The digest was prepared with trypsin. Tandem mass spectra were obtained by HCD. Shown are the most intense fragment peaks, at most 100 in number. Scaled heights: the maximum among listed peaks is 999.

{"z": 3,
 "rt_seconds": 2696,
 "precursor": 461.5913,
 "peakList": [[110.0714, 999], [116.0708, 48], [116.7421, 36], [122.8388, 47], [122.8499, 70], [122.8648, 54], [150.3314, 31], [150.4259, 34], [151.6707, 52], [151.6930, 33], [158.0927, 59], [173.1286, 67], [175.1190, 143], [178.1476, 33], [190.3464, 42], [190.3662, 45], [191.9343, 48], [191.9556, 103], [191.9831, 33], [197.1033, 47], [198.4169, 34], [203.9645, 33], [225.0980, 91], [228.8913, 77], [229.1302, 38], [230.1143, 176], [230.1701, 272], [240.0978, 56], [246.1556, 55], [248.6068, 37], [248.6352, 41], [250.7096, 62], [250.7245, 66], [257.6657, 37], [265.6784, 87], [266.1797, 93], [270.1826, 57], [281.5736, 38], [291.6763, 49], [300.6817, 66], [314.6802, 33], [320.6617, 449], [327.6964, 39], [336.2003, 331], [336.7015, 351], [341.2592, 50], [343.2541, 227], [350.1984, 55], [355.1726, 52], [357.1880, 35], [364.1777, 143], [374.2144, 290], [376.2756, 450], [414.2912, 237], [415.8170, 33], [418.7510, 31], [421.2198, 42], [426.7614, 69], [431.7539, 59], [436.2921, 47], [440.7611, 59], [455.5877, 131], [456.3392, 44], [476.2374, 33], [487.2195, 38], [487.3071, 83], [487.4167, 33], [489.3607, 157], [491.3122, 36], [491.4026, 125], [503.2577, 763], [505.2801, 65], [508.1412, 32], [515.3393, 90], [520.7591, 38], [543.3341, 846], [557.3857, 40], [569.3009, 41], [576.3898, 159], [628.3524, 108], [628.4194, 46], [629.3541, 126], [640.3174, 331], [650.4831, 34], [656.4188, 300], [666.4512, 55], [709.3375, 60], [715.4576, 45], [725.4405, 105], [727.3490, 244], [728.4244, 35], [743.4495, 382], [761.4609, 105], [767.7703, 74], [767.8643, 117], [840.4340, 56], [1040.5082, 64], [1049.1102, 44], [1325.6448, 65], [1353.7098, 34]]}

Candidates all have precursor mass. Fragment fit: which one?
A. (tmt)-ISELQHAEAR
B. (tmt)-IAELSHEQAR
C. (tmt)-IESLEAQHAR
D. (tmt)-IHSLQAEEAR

B, i.e. (tmt)-IAELSHEQAR. Ion matches (b and y): 6 for A, 18 for B, 6 for C and 6 for D.

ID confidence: 0.99
Ions assigned: 110.0714 immonium H, 158.0927 y1-NH3+, 175.1190 y1+, 197.1033 internal SH-CO, 225.0980 internal SH, 229.1302 y2-NH3+, 230.1701 intact tag, 246.1556 y2+, 320.6617 y5++, 343.2541 b1+, 355.1726 y6-H2O++, 357.1880 y3-NH3+, 364.1777 y6++, 374.2144 y3+, 414.2912 b2+, 431.7539 b6-H2O++, 440.7611 b6++, 455.5877 prec-H2O+++, 476.2374 y8-H2O++, 503.2577 y4+, 505.2801 b7++, 515.3393 a3+, 520.7591 y9++, 543.3341 b3+, 628.4194 a4+, 640.3174 y5+, 656.4188 b4+, 709.3375 y6-H2O+, 715.4576 a5+, 725.4405 b5-H2O+, 727.3490 y6+, 743.4495 b5+, 840.4340 y7+, 1040.5082 y9+